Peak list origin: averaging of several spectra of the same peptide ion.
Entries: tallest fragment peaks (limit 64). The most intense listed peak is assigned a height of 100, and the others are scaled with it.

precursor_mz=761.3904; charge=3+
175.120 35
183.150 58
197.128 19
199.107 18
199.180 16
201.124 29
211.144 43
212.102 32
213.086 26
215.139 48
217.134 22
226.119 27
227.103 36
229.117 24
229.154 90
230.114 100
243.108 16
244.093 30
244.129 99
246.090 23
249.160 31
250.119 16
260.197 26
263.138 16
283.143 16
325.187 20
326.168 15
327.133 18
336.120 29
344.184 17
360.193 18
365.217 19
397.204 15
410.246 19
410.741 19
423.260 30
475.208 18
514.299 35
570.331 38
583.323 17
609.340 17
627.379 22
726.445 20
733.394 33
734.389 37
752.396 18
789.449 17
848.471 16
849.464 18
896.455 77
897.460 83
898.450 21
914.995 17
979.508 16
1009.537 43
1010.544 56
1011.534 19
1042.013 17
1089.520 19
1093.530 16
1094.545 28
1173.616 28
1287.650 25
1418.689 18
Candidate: Q[Gln->pyro-Glu]NKLIN[Deamidated]GIMNYIYYFYLK - 0.70; else Q[Gln->pyro-Glu]N[Deamidated]KLINGIMNYIYYFYLK - 0.15
Assigned peaks (best match):
175.120 35 ?
183.150 58 ?
197.128 19 ?
199.107 18 ?
199.180 16 ?
201.124 29 ?
211.144 43 ?
212.102 32 ?
213.086 26 ?
215.139 48 ?
217.134 22 ?
226.119 27 ?
227.103 36 ?
229.117 24 ?
229.154 90 ?
230.114 100 ?
243.108 16 ?
244.093 30 ?
244.129 99 ?
246.090 23 ?
249.160 31 ?
250.119 16 ?
260.197 26 y2
263.138 16 ?
283.143 16 ?
325.187 20 ?
326.168 15 ?
327.133 18 ?
336.120 29 ?
344.184 17 ?
360.193 18 ?
365.217 19 ?
397.204 15 ?
410.246 19 ?
410.741 19 ?
423.260 30 y3
475.208 18 ?
514.299 35 ?
570.331 38 y4
583.323 17 ?
609.340 17 ?
627.379 22 ?
726.445 20 ?
733.394 33 y5
734.389 37 b7-H2O
752.396 18 b7
789.449 17 ?
848.471 16 ?
849.464 18 ?
896.455 77 y6
897.460 83 y6 isotope
898.450 21 y6 2nd isotope
914.995 17 ?
979.508 16 b9-NH3
1009.537 43 y7
1010.544 56 ?
1011.534 19 ?
1042.013 17 ?
1089.520 19 ?
1093.530 16 b10-NH3
1094.545 28 ?
1173.616 28 ?
1287.650 25 ?
1418.689 18 ?

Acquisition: The specimen is from Escherichia coli. Which fragmentation method? HCD.